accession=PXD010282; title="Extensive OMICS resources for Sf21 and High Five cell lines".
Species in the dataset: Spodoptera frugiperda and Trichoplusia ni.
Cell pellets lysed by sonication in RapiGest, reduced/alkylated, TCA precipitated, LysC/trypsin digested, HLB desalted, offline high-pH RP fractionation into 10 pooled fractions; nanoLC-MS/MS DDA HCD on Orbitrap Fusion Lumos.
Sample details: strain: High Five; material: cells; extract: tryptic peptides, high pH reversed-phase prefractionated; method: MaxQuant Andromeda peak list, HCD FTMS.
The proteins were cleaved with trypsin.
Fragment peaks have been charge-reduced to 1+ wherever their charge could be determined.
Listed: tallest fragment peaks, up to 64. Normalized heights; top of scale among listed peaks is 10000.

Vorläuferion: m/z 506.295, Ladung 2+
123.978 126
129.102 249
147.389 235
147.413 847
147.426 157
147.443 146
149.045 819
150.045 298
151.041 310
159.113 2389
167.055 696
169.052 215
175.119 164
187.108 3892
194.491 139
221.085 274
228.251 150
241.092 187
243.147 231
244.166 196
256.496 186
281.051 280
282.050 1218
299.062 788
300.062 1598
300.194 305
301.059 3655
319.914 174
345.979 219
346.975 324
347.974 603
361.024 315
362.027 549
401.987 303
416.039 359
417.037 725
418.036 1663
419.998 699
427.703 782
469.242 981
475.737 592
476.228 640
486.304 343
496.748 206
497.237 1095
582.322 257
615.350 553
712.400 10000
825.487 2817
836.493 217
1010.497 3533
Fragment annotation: 129.102 [y1-H2O] | 159.113 [a2] | 187.108 [b2] | 243.147 [internal-NK] | 244.166 [y2] | 300.194 [b3] | 469.242 [internal-PENK] | 486.304 [y4] | 615.350 [y5] | 712.400 [y6] | 825.487 [y7]
Top hit: SVLPENKPK
Chance of being right: 0.99
Next best: none
Molecular formula: C45H78N12O14 | Share of listed intensity explained: 46% | Backbone bonds with an ion: 5 of 8 | Taxon: Trichoplusia ni | Residues the ladder does not order: S1-V2, N6-K7, P8-K9